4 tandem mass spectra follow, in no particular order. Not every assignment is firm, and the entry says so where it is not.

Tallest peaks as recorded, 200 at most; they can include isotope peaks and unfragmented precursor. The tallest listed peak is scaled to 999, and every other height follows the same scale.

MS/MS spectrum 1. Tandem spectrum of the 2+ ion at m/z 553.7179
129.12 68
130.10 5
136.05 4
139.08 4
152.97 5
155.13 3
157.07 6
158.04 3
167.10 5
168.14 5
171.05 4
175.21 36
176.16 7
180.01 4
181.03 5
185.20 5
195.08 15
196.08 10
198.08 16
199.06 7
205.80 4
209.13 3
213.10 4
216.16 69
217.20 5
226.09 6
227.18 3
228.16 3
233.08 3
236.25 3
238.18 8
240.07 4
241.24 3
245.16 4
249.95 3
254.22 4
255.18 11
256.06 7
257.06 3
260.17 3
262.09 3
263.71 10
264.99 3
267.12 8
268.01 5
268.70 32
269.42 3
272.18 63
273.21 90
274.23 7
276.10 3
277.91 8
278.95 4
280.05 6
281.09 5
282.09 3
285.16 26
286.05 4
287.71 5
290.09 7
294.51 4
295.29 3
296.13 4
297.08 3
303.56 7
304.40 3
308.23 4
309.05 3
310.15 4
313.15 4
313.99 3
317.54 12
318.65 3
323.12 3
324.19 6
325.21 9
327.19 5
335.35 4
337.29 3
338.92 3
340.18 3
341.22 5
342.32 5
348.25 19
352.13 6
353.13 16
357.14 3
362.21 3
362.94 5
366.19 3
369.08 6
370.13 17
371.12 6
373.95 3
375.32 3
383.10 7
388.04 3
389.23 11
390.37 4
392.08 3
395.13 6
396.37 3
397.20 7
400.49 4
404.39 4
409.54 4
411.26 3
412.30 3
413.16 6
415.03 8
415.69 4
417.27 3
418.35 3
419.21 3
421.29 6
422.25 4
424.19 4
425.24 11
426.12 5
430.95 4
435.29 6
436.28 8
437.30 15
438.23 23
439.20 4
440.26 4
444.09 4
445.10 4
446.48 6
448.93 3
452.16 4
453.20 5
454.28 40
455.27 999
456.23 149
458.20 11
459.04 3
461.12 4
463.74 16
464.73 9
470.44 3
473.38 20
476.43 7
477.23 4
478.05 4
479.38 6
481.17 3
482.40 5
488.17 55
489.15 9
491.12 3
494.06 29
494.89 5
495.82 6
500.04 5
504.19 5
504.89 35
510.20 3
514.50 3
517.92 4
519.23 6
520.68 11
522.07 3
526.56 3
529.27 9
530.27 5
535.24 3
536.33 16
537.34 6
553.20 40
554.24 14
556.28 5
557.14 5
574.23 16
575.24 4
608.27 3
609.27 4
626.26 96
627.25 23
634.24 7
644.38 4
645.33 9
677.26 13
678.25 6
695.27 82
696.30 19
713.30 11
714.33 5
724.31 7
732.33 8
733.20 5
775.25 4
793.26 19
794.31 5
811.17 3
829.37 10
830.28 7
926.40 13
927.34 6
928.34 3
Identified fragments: no assignments
Candidate sequences: no peptide assigned

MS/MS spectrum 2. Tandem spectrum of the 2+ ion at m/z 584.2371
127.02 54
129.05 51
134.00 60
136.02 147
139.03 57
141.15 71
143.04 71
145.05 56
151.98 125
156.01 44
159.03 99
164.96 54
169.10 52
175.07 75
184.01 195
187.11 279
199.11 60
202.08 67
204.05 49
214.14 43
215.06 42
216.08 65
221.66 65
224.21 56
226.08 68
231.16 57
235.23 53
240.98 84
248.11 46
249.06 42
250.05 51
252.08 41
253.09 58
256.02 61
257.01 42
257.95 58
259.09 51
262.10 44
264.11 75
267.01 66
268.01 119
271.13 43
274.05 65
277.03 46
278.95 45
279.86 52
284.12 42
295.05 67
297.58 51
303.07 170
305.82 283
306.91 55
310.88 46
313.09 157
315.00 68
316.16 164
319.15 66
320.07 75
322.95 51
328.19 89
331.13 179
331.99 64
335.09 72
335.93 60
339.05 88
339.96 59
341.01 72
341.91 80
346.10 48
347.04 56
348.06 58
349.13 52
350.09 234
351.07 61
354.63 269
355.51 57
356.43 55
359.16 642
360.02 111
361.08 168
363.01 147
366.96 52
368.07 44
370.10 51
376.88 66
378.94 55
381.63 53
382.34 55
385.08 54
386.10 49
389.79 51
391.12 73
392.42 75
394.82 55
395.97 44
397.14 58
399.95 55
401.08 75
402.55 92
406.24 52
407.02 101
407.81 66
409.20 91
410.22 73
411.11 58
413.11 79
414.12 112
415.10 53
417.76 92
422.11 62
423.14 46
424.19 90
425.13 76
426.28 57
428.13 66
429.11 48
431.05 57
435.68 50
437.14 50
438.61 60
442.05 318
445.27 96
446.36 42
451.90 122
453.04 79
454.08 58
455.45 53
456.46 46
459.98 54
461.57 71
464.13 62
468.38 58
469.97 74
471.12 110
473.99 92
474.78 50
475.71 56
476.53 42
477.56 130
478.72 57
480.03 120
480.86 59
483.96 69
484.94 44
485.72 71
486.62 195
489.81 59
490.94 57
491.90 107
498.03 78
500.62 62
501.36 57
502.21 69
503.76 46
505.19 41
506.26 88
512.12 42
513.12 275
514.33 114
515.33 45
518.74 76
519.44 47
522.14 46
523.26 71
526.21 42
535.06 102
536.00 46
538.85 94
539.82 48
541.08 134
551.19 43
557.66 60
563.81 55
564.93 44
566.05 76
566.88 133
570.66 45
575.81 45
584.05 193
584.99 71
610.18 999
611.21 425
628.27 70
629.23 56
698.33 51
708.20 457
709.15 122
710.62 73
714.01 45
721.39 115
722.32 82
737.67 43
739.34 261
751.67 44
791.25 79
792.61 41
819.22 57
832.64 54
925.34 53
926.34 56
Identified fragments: 145.05 [b2]; 175.07 [y1]; 184.01 [b3-H2O]; 202.08 [b3]; 262.10 [y2]; 303.07 [a4]; 313.09 [b4-H2O]; 331.13 [b4]; 354.63 [y6(2+)]; 359.16 [y3]; 360.02 [y3 M+1]; 442.05 [b5-H2O or y4-H3PO4]; 513.12 [y5-H3PO4]; 610.18 [y6-H3PO4 or b7-H2O]; 611.21 [y5]; 628.27 [b7]; 708.20 [y6]; 709.15 [y6 M+1]; 739.34 [y7-H3PO4]
Candidate sequences:
#1 GSGEEPAT(ph)PSR | very likely
#2 GSGEEPATPS(ph)R | long shot
Too few site-determining ions to place the modification firmly.

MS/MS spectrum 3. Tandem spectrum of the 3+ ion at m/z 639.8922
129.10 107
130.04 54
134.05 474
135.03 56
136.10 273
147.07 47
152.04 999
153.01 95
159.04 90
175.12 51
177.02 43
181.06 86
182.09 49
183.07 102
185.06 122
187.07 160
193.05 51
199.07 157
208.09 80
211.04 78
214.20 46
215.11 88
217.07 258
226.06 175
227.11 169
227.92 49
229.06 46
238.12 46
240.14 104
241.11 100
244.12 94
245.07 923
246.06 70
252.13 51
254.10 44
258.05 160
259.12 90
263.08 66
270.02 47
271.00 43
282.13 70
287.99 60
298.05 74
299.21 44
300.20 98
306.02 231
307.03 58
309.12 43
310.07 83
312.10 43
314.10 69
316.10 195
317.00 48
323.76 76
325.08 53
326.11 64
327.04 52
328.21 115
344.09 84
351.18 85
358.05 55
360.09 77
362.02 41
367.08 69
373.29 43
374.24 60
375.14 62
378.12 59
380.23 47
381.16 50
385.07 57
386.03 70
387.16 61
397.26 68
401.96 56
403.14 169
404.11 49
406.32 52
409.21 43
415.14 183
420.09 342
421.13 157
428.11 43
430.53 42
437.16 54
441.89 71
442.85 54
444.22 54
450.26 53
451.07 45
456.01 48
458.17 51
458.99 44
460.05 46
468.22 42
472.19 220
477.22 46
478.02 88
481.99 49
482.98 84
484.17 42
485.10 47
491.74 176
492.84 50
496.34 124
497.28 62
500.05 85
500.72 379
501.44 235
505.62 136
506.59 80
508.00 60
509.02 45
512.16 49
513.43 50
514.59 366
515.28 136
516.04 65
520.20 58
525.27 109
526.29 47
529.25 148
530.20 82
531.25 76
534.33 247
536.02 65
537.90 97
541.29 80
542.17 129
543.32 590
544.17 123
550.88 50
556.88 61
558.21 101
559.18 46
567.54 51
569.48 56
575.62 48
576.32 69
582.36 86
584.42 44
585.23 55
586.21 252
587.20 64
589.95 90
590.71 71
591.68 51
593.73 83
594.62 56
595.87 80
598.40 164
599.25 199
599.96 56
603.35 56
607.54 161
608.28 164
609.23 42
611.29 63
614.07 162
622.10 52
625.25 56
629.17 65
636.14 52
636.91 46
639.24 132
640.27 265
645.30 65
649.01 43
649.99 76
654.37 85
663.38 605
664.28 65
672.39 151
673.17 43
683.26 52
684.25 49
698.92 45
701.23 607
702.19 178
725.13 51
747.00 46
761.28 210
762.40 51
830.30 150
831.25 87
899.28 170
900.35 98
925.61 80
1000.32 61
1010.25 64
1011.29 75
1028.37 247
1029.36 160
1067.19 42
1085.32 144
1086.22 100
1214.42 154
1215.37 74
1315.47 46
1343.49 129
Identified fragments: 129.10 [a1]; 134.05 [y1]; 136.10 [b3(2+)]; 245.07 [y2-H2O]; 254.10 [b3-NH3]; 263.08 [y2]; 310.07 [b4-H2O]; 328.21 [b4]; 351.18 [b9(2+)]; 360.09 [y3-H2O]; 378.12 [y3]; 415.14 [b5]; 450.26 [b11-H3PO4(2+)]; 472.19 [b6]; 477.22 [y4]; 514.59 [b12-H3PO4(2+)]; 529.25 [b7]; 543.32 [b13-H3PO4(2+)]; 558.21 [a8]; 586.21 [b8]; 587.20 [b8 M+1]; 672.39 [b15-H3PO4(2+)]; 701.23 [b9]; 702.19 [b9 M+1]; 830.30 [b10]; 831.25 [b10 M+1]; 899.28 [b11-H3PO4]; 900.35 [b11-H3PO4 M+1]; 1028.37 [b12-H3PO4]; 1029.36 [b12-H3PO4 M+1]; 1214.42 [b14-H3PO4]; 1215.37 [b14-H3PO4 M+1]; 1343.49 [b15-H3PO4]
Candidate sequences:
#1 RGGGSGGGDES(ph)EGEEVDED | near certain

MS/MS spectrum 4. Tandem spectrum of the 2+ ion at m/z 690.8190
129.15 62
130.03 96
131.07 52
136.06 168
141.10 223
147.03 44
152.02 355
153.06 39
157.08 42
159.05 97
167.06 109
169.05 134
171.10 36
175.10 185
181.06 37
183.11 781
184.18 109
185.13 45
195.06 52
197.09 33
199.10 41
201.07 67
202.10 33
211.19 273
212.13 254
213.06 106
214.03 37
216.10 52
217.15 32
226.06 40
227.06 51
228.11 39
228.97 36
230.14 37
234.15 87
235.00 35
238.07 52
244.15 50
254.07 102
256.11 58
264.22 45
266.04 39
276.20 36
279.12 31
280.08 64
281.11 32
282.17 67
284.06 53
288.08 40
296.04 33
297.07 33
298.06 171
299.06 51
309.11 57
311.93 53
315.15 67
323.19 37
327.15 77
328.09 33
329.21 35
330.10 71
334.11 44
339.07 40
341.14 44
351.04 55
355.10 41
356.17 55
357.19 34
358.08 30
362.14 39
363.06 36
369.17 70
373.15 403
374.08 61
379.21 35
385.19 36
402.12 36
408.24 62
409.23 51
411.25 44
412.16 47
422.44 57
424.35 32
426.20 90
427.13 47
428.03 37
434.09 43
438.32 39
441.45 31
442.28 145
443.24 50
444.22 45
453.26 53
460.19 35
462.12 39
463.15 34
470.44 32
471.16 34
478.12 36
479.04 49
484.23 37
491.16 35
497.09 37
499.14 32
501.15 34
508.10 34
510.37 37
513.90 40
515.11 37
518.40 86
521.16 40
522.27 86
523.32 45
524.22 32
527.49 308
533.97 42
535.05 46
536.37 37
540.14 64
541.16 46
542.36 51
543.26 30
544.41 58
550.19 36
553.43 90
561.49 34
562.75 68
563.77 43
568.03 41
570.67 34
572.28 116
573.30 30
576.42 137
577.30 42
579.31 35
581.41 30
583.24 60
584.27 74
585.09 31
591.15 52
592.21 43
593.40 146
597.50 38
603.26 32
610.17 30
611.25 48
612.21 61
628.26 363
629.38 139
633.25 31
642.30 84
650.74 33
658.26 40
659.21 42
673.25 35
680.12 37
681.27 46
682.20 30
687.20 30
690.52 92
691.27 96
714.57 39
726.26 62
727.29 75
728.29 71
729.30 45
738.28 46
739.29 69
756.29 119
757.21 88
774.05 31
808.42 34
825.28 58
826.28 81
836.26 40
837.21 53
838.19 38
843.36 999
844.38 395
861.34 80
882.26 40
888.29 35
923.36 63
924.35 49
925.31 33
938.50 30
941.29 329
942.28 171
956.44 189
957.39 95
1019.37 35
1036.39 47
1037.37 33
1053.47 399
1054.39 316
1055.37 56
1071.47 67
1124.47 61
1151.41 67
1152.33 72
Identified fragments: 141.10 [b2-H2O]; 175.10 [y1]; 230.14 [b3]; 276.20 [y2]; 309.11 [b4-H2O]; 327.15 [b4]; 373.15 [y3]; 374.08 [y3 M+1]; 412.16 [a5]; 442.28 [y4-H3PO4]; 443.24 [y4-H3PO4 M+1]; 527.49 [y9-H3PO4(2+) or y8(2+)]; 540.14 [y4]; 576.42 [y9(2+)]; 628.26 [y5-H3PO4]; 629.38 [y5-H3PO4 M+1]; 642.30 [precursor-H3PO4(2+)]; 726.26 [y5]; 756.29 [y6-H3PO4]; 836.26 [y6-H2O]; 843.36 [y7-H3PO4]; 844.38 [y7-H3PO4 M+1]; 923.36 [y7-H2O]; 941.29 [y7]; 942.28 [y7 M+1]; 956.44 [y8-H3PO4]; 957.39 [y8-H3PO4 M+1]; 1036.39 [y8-H2O]; 1053.47 [y9-H3PO4]; 1054.39 [y8]; 1055.37 [y8 M+1]
Candidate sequences:
#1 ASAPISQWS(ph)PTR | very likely

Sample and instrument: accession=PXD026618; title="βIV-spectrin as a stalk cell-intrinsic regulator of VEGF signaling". The sample analysed here came from Mus musculus. The instrument in this experiment was Orbitrap Fusion Lumos. Expect fragment mass errors of up to 0.5 m/z.